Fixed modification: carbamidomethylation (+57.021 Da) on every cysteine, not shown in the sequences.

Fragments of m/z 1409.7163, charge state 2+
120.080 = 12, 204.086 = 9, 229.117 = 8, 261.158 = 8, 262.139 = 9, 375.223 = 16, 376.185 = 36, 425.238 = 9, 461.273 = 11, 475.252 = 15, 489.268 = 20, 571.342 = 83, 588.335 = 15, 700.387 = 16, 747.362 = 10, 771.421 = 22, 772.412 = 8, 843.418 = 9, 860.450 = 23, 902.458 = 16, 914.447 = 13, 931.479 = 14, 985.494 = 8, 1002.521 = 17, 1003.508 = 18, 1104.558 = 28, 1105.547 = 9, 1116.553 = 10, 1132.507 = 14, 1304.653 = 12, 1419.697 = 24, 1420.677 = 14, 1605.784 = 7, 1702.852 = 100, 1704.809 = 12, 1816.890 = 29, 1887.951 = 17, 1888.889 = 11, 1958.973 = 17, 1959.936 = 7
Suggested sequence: LDFLVSNAAANPSVDSITTMAEPVLDK
Estimated confidence: 99%
Other candidates: none
Theoretical neutral mass: 2817.4106 Da | Mass error: +2.6 ppm | Explained intensity: 86% | Measured neutral mass: 2817.418 Da | Order taken from the database: L1-D2, S6-A8, S13-V14, D15-I17, P23-V24, D26-K27
Matched peaks: 120.08 -> immonium F | 229.12 -> b2 | 261.16 -> int. FL | 262.14 -> y2 | 375.22 -> y3 | 376.19 -> b3 | 425.24 -> int. PVLD | 461.27 -> a4 | 475.25 -> int. DFLV | 489.27 -> b4 | 571.34 -> y5 | 588.34 -> b5 | 700.39 -> y6 | 771.42 -> y7 | 843.42 -> b8-NH3 | 860.45 -> b8 | 902.46 -> y8 | 914.45 -> b9-NH3 | 931.48 -> b9 | 985.49 -> b10-NH3 | 1002.52 -> b10 | 1003.51 -> y9 | 1104.56 -> y10 | 1116.55 -> b11 | 1419.70 -> y13 | 1605.78 -> y15 | 1702.85 -> y16 | 1816.89 -> y17 | 1887.95 -> y18 | 1958.97 -> y19

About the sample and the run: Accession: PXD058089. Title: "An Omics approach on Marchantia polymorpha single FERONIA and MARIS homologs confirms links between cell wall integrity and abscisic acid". Sample: Marchantia polymorpha. Conditions of this sample: run type: fraction series; material: thallus with rhizoids; pooled conditions: Tak-1, Tak-2, Mpfer-1, Mpmri-1; extract: strong cation exchange fractionation; fraction: SCX fraction 5. Proteins were subjected to digestion with trypsin. Acquisition: HCD on Q Exactive Plus.